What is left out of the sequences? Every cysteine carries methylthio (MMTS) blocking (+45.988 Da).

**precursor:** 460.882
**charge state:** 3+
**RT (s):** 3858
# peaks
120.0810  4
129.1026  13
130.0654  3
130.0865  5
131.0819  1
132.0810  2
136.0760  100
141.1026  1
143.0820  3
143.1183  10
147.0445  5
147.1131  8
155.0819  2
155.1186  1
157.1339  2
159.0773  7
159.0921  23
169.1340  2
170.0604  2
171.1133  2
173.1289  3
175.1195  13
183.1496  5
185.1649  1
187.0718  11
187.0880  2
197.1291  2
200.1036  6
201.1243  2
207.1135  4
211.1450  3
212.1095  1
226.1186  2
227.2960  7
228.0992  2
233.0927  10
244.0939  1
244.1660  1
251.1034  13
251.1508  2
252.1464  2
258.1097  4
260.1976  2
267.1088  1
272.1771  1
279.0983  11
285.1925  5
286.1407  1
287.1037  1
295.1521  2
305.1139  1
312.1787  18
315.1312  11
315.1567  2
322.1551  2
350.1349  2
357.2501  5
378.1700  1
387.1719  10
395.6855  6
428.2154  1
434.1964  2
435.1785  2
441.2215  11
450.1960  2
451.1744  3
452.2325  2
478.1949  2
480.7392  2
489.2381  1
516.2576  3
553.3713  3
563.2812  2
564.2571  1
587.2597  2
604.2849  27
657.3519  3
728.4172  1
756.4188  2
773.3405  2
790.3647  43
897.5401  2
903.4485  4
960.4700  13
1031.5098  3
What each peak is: {"y1": 175.12, "y2": 312.18, "y3": 441.22, "y4": 604.28, "y5": 790.36, "y5^2+": 395.69, "y6": 903.45, "y6^2+": 452.23, "y7": 960.47, "y7^2+": 480.74, "y8": 1031.51, "y8^2+": 516.26, "b2": 279.10, "b3": 350.13, "b5": 478.19, "y2-NH3": 295.15, "y3-H2O^2+": 212.11, "y4-NH3": 587.26, "y5-NH3": 773.34, "y5-NH3^2+": 387.17, "a2": 251.10, "a5": 450.20, "internal-AA": 143.08, "internal-GI-CO": 143.12, "internal-DA-CO": 159.08, "internal-GI": 171.11, "internal-DA": 187.07, "internal-AAG": 200.10, "internal-DAA": 258.11, "internal-EH": 267.11, "internal-DAAG": 315.13, "imm. Y": 136.08, "imm. W": 159.09}
Match: YDAAGIWYEHR
Confidence: 99%
Also possible: none
Modifications: none
Calculated monoisotopic mass: 1379.6258 Da
Share of listed intensity explained: 72%
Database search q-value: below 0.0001
From protein: Cytosolic isocitrate dehydrogenase [NADP] (CICDH, Q9SRZ6)
Position in protein: 239-249
Neutral mass: 1379.624 Da

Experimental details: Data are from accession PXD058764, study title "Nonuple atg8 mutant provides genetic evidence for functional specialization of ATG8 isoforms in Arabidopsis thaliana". The sample comes from Arabidopsis thaliana. Sample details: strain: Col-0; material: seedlings, 7-day-old; extract: streptavidin pull-down of biotinylated proteins, on-bead trypsin digest. Enzyme: trypsin. Recorded with HCD fragmentation (instrument: Orbitrap Exploris 480).